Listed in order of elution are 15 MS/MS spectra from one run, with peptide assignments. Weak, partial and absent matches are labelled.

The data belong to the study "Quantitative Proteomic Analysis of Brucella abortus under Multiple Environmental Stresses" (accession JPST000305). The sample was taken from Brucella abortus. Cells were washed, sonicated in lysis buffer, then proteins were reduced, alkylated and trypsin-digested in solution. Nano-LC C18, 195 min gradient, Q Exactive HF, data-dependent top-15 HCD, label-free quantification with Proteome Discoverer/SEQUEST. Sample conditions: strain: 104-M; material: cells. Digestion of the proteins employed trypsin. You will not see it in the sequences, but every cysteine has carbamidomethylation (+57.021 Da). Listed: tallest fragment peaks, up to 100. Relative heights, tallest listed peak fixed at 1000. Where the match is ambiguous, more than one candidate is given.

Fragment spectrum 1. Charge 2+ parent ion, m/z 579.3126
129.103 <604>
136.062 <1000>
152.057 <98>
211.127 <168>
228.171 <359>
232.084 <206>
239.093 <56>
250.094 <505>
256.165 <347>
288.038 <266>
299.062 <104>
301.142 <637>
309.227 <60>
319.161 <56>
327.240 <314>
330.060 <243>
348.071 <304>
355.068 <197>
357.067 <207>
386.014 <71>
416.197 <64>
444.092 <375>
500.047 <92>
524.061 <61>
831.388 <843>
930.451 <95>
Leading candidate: VKVPEGTQN[+0.9840]GK
Conf.: weak
Peak annotations: 129.103 -> y1-18; 228.171 -> b2; 309.227 -> b3-18; 319.161 -> y3; 327.240 -> b3; 416.197 -> y8^2; 831.388 -> y8; 930.451 -> y9

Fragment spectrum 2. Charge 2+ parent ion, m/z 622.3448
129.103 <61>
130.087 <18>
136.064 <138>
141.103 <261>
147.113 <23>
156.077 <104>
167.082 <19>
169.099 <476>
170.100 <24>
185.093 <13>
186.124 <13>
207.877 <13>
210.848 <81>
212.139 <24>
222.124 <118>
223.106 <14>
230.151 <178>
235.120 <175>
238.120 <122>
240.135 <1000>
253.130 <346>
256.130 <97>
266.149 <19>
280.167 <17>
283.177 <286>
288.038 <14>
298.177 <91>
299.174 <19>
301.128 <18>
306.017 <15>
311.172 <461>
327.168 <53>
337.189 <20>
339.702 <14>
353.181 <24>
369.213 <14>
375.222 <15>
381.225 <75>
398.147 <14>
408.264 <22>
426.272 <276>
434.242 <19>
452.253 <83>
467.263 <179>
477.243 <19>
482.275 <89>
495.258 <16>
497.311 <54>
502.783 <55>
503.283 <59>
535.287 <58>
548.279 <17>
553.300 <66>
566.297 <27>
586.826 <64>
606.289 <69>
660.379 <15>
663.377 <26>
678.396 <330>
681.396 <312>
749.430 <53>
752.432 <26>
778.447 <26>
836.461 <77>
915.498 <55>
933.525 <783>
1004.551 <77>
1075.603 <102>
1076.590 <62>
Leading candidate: APAAPSAPVTKPH
Conf.: very strong
Elemental formula: C56H90N16O16
Precursor error: +2.4 ppm
Matched intensity: 85%
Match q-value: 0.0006
Protein: Translation initiation factor IF-2 (infB, Q57AA0)
Position in protein: 107-119
Specificity: one end was not made by the enzyme
Residues whose order the peaks leave open: P8-V9
Peak annotations: 141.103 -> a2; 156.077 -> y1; 167.082 -> int(PS-18); 169.099 -> b2; 185.093 -> int(PS); 212.139 -> a3; 222.124 -> b3-18; 230.151 -> int(TK); 235.120 -> y2-18; 238.120 -> int(APS-18); 240.135 -> b3; 253.130 -> y2; 256.130 -> int(APS); 280.167 -> int(PVT-18); 283.177 -> a4; 298.177 -> int(PVT); 311.172 -> b4; 327.168 -> int(AAPS); 337.189 -> int(PAAP); 339.702 -> y6^2; 353.181 -> int(PSAP); 369.213 -> int(APVT); 375.222 -> y7^2; 381.225 -> y3; 426.272 -> int(PVTK); 452.253 -> int(PSAPV); 467.263 -> y9^2; 477.243 -> b6-18; 482.275 -> y4; 495.258 -> b6; 502.783 -> y10^2; 503.283 -> y10^2 M+1; 548.279 -> b7-18; 553.300 -> int(PSAPVT); 566.297 -> b7; 586.826 -> y12^2; 660.379 -> y6-18; 678.396 -> y6; 749.430 -> y7; 836.461 -> y8; 915.498 -> y9-18; 933.525 -> y9; 1004.551 -> y10; 1075.603 -> y11

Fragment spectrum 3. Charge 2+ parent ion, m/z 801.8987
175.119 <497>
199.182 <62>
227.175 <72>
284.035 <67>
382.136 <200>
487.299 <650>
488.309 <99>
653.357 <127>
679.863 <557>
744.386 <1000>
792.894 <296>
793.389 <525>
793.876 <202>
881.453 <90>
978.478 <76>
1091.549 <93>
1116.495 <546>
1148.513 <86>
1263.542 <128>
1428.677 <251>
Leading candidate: DEHILSVGAGDNVVR plus a sodium ion in place of a proton (+21.982 Da), site not determined
Conf.: weak
Peak annotations: 175.119 -> y1; 199.182 -> int(IL-28); 227.175 -> int(IL); 382.136 -> b3; 487.299 -> y4; 679.863 -> y13^2; 744.386 -> y14^2; 792.894 -> parent-18^2; 793.389 -> parent-17^2; 1091.549 -> y11-17; 1116.495 -> b11; 1428.677 -> b14

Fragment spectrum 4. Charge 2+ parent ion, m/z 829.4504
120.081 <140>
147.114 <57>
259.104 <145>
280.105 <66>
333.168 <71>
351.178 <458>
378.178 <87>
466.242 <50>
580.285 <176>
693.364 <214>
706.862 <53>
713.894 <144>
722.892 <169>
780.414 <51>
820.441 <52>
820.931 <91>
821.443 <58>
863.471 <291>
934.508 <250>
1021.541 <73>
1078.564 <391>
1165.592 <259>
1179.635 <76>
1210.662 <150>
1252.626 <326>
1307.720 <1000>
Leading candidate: VNHPSEILTIGQTVK with a sodium ion in place of a proton (+21.982 Da) (unlocalised)
Conf.: weak
Peak annotations: 147.114 -> y1; 333.168 -> b3-18; 351.178 -> b3; 706.862 -> b13^2; 713.894 -> y13-18^2; 722.892 -> y13^2; 820.441 -> parent-18^2; 820.931 -> parent-17^2; 1165.592 -> b11-18; 1210.662 -> y11; 1307.720 -> y12

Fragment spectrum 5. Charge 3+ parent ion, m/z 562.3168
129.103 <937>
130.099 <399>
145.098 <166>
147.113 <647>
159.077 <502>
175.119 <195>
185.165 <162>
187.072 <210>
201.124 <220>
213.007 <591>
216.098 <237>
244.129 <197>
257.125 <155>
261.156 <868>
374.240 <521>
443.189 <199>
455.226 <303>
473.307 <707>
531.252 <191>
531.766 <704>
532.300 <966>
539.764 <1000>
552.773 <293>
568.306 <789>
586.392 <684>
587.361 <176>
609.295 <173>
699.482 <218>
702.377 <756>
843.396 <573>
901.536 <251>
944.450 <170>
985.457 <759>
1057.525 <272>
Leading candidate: KN[+0.9840]GPGISQSDILVINK at M+1
Conf.: strong
Elemental formula: C73H126N20O25
Matched intensity: 45%
Protein: Urease accessory protein UreG 2 (ureG2, Q57CE5)
Position in protein: 137-152
Residues whose order the peaks leave open: K1-N2, G3-G5, S7-Q8, S9-D10
Peak annotations: 129.103 -> y1-18; 147.113 -> y1; 244.129 -> b2; 261.156 -> y2; 374.240 -> y3; 455.226 -> b5; 473.307 -> y4; 568.306 -> b6; 586.392 -> y5; 699.482 -> y6; 901.536 -> y8; 985.457 -> b10

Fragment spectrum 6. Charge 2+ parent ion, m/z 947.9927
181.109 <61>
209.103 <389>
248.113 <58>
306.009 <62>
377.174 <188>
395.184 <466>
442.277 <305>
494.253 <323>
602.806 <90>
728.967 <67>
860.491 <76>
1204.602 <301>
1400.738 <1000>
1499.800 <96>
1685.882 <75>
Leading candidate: HAWVPVPGEGGHIDIGPR at M+1
Conf.: strong
Elemental formula: C86H128N26O23
Matched intensity: 93%
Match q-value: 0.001
Protein: Glucokinase (glk, P0CB37)
Position in protein: 160-177
Residues whose order the peaks leave open: H1-A2, P5-V6, P7-D14, I15-R18
Peak annotations: 181.109 -> a2; 209.103 -> b2; 377.174 -> b3-18; 395.184 -> b3; 442.277 -> y4; 494.253 -> b4; 602.806 -> y12^2; 1204.602 -> y12; 1400.738 -> y14; 1499.800 -> y15; 1685.882 -> y16

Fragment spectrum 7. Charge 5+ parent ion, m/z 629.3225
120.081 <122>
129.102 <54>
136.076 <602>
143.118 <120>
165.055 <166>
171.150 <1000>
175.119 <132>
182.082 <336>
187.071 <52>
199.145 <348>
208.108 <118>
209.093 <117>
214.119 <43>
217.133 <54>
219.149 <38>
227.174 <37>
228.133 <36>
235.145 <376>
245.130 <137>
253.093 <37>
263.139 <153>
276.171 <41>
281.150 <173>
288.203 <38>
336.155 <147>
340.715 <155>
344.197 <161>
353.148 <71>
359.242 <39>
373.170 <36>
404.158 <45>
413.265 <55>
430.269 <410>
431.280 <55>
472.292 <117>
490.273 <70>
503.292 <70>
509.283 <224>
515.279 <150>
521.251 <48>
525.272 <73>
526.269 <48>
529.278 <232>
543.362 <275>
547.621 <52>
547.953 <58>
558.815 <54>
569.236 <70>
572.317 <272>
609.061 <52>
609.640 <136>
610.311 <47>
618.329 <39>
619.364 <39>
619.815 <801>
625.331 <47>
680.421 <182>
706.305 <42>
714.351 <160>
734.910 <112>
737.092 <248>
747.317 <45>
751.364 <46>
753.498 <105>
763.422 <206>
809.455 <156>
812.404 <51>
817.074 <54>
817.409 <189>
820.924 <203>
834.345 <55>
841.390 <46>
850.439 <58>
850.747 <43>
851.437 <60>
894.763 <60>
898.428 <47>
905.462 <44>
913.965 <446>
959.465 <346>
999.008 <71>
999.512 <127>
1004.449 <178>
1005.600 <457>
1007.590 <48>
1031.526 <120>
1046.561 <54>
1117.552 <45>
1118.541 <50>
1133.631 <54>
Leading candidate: VVYVMTHDSIGLGEDGPTHQPVEHLAALR at M+1
Conf.: very strong
Elemental formula: C138H217N39O43S
Matched intensity: 56%
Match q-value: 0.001
Protein: Transketolase (tkt, Q57BF3)
Position in protein: 453-481
Residues whose order the peaks leave open: Y3-M5, H7-I10, G11-L12, G13-E14, P17-H19
Peak annotations: 136.076 -> Y immonium; 171.150 -> a2; 175.119 -> y1; 187.071 -> int(GE); 199.145 -> b2; 228.133 -> int(GLG); 235.145 -> int(VY-28); 253.093 -> int(HD); 263.139 -> int(VY); 288.203 -> y2; 340.715 -> y6^2; 344.197 -> b3-18; 359.242 -> y3; 373.170 -> int(DSIG); 430.269 -> y4; 490.273 -> y13^3; 503.292 -> y9^2; 509.283 -> y14^3; 543.362 -> y5; 547.621 -> y15^3; 547.953 -> y15^3 M+1; 558.815 -> y10-17^2; 609.640 -> y17^3; 680.421 -> y6; 734.910 -> y13^2; 751.364 -> b14^2; 763.422 -> y14^2; 809.455 -> y7; 812.404 -> b7-18; 817.074 -> y23^3; 817.409 -> y23^3 M+1; 820.924 -> y15^2; 850.747 -> y24^3; 905.462 -> y17-17^2; 913.965 -> y17^2; 999.008 -> y19^2; 999.512 -> y19^2 M+1; 1005.600 -> y9; 1046.561 -> y20-18^2; 1117.552 -> b21^2; 1133.631 -> y10

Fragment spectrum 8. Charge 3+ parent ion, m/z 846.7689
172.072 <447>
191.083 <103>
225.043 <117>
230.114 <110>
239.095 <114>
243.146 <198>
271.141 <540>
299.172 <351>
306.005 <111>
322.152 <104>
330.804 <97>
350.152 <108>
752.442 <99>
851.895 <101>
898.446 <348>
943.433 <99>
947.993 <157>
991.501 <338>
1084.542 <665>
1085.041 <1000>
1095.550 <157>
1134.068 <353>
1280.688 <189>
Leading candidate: GNVVWSVIEESREDGQPAQPAIR at M+1
Conf.: strong
Elemental formula: C109H173N33O37
Matched intensity: 73%
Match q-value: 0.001
Protein: Uncharacterized protein (BruAb1_1666, Q57BJ9)
Position in protein: 310-332
Residues whose order the peaks leave open: G1-N2, I8-Q16, P17-R23
Peak annotations: 172.072 -> b2; 243.146 -> a3; 271.141 -> b3; 752.442 -> y7; 898.446 -> y16^2; 947.993 -> y17^2; 991.501 -> y18^2; 1084.542 -> y19^2; 1085.041 -> y19^2 M+1; 1095.550 -> b10-18; 1134.068 -> y20^2

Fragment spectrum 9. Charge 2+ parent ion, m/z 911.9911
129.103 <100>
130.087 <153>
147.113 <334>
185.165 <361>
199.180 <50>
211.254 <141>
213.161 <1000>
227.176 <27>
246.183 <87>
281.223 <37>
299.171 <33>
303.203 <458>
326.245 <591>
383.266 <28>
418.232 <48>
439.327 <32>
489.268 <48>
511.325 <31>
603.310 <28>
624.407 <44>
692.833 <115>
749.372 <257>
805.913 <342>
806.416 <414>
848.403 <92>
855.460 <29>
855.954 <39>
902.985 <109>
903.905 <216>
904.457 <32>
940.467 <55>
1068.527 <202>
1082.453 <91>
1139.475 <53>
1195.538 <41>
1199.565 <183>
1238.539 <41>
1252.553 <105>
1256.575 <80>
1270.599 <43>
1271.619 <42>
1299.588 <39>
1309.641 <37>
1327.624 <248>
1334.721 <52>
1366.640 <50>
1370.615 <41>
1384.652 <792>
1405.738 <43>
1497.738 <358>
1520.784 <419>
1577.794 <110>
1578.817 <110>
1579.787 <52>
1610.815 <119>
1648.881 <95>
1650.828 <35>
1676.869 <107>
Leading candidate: unassigned

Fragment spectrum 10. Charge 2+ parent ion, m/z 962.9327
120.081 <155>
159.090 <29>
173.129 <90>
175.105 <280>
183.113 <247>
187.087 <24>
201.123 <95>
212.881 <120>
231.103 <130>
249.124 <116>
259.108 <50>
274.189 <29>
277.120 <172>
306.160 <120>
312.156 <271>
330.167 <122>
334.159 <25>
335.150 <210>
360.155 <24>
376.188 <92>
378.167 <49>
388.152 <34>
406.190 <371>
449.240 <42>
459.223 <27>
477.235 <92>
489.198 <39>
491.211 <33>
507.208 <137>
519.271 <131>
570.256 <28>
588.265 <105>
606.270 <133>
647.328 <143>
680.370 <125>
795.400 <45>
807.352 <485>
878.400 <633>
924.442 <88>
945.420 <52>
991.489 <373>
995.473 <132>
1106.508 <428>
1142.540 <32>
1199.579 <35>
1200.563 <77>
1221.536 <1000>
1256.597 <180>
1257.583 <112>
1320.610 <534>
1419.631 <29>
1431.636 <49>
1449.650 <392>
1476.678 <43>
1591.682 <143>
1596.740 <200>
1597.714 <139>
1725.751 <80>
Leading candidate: FWN[+0.9840]GYGGFAEDGSYVVR
Conf.: strong
Elemental formula: C90H117N21O27
Precursor error: +4.2 ppm
Matched intensity: 13%
Protein: Cyclic beta 1-2 glucan synthetase (BruAb1_0108, Q57FR0)
Position in protein: 2074-2090
Residues whose order the peaks leave open: F1-W2, G12-V15, V16-R17
Peak annotations: 120.081 -> F immonium; 159.090 -> W immonium; 274.189 -> y2; 306.160 -> a2; 334.159 -> b2; 680.370 -> y6; 795.400 -> y7; 924.442 -> y8; 995.473 -> y9; 1142.540 -> y10; 1199.579 -> y11; 1256.597 -> y12; 1419.631 -> y13; 1476.678 -> y14; 1591.682 -> y15

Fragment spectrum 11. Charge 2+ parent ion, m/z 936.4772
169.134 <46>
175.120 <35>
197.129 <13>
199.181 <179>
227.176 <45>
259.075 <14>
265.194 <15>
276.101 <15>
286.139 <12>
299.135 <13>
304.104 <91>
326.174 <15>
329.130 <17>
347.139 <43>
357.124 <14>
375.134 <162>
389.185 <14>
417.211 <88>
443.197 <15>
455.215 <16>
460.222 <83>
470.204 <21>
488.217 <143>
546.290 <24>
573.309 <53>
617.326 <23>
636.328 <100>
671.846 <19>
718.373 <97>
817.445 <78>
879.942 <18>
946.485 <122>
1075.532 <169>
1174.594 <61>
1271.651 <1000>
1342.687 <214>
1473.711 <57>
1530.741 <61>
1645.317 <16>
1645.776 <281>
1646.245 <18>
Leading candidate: IIN[+0.9840]GMAPVEEVTAEIER
Conf.: strong
Elemental formula: C80H134N20O29S
Precursor error: +2.8 ppm
Matched intensity: 79%
Protein: Adenylate kinase (adk, Q57CS9)
Position in protein: 173-189
Residues whose order the peaks leave open: G4-M5, E14-E16
Peak annotations: 169.134 -> int(PV-28); 175.120 -> y1; 197.129 -> int(PV); 199.181 -> a2; 227.176 -> b2; 286.139 -> int(IN[+0.9840]G); 326.174 -> int(PVE); 375.134 -> int(N[+0.9840]GMA); 455.215 -> int(PVEE); 546.290 -> y4; 617.326 -> y5; 636.328 -> y11^2; 671.846 -> y12^2; 718.373 -> y6; 817.445 -> y7; 879.942 -> y16^2; 946.485 -> y8; 1075.532 -> y9; 1174.594 -> y10; 1271.651 -> y11; 1342.687 -> y12; 1530.741 -> y14; 1645.776 -> y15

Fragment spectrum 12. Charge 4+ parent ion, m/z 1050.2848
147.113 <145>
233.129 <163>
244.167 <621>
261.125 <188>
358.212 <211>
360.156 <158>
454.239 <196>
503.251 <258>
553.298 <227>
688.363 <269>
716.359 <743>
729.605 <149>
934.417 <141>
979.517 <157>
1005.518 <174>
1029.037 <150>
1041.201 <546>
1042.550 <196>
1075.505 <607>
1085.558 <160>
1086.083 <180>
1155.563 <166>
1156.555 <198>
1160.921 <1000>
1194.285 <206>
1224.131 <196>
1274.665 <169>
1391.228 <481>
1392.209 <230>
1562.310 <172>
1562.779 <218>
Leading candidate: YPLENVPFDPENPHTYIIVATTRPETMLGDTGVAVNPK at M+2
Conf.: strong
Elemental formula: C189H291N47O59S
Matched intensity: 70%
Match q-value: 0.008
Protein: Valine--tRNA ligase (valS, Q57DG5)
Position in protein: 205-242
Residues whose order the peaks leave open: Y1-P2, L3-E4, N5-V6, P7-D9, P10-N12, P13-I18, T21-V35
Peak annotations: 147.113 -> y1; 233.129 -> a2; 244.167 -> y2; 261.125 -> b2; 358.212 -> y3; 360.156 -> int(PFD); 503.251 -> b4; 553.298 -> int(PLENV); 688.363 -> a6; 716.359 -> b6; 979.517 -> y19^2; 1029.037 -> y20^2; 1041.201 -> y29^3; 1075.505 -> b9; 1155.563 -> b20^2; 1160.921 -> y32^3; 1391.228 -> y26^2

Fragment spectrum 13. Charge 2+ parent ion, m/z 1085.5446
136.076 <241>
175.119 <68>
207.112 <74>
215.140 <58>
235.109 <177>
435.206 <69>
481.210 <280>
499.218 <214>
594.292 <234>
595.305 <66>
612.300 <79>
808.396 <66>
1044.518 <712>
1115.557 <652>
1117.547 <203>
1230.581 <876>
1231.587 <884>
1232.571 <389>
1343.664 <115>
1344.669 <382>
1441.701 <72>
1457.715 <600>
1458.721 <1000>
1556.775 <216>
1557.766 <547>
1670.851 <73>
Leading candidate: AYYTLVNIDAPAAAVAEMER at M+2
Conf.: very strong
Elemental formula: C96H150N24O31S
Matched intensity: 90%
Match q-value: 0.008
Protein: Small ribosomal subunit protein bS6 (rpsF, Q57ER2)
Position in protein: 58-77
Residues whose order the peaks leave open: A1-Y2, Y3-T4, P11-E17, M18-E19
Peak annotations: 136.076 -> Y immonium; 175.119 -> y1; 207.112 -> a2; 215.140 -> int(TL); 235.109 -> b2; 435.206 -> y3; 481.210 -> b4-18; 499.218 -> b4; 594.292 -> b5-18; 612.300 -> b5; 808.396 -> b7-17; 1044.518 -> y10; 1115.557 -> y11; 1230.581 -> y12; 1231.587 -> y12 M+1; 1343.664 -> y13; 1344.669 -> y13 M+1; 1457.715 -> y14; 1458.721 -> y14 M+1; 1556.775 -> y15; 1557.766 -> y15 M+1

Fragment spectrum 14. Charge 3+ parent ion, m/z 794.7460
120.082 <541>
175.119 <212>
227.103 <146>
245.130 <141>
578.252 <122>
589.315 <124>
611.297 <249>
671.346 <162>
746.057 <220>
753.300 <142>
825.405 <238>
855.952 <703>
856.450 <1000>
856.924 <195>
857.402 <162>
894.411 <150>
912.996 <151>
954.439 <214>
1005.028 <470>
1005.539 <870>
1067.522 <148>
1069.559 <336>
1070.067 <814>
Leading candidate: unknown

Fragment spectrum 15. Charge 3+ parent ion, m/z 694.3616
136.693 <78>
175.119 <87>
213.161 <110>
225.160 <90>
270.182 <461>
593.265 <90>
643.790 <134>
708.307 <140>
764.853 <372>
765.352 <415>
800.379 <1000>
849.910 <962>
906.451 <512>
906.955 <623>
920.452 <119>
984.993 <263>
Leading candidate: LGVLVAIETAGDAEAAQAFGR, carrying a sodium ion in place of a proton (+21.982 Da) at an undetermined site
Conf.: weak
Peak annotations: 175.119 -> y1; 213.161 -> int(VL); 270.182 -> b3; 593.265 -> y12^2; 643.790 -> y13^2; 708.307 -> y14^2; 764.853 -> y15^2; 765.352 -> y15^2 M+1; 800.379 -> y16^2; 849.910 -> y17^2; 906.451 -> y18^2; 906.955 -> y18^2 M+1; 920.452 -> y9